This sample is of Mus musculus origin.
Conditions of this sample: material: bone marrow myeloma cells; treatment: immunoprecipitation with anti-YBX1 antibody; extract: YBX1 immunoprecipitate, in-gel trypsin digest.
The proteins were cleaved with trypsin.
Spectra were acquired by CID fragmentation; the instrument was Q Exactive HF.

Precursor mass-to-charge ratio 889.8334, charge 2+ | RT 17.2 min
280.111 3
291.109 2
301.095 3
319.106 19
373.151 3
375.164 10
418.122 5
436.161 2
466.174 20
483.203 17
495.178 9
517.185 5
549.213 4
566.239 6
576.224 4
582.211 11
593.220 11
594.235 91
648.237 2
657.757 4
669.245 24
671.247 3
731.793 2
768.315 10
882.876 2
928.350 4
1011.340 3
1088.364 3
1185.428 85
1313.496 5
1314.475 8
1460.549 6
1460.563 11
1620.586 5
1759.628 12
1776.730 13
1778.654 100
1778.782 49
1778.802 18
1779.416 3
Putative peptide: [Carbamidomethyl]-TC[Carbamidomethyl]FQPC[Carbamidomethyl]C[Carbamidomethyl]VSSC[Carbamidomethyl]C[Carbamidomethyl]R
Match probability: 0.90
Competing matches: n/a
Mods: carbamidomethylation on the N-terminus, carbamidomethylation on C2, carbamidomethylation on C6, carbamidomethylation on C7, carbamidomethylation on C11 and carbamidomethylation on C12
Calculated mass: 1777.6463 Da
Intensity explained: 72%
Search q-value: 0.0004
Order taken from the database: C11-R13
Fragment matches:
prec	1778.654
b4	594.235
y9	1185.428
y5	669.245
b3	466.174
b2	319.106
y9++	593.220
y4	582.211
y6	768.315
y3	495.178
a4	566.239
y11	1460.549
y12	1620.586
PC[Carbamidomethyl]C[Carbamidomethyl] internal	418.122
y10	1313.496
y7	928.350
b4-H2O	576.224
b2-H2O	301.095
y8	1088.364
b7	1011.340
y10-H2O++	648.237
a2	291.109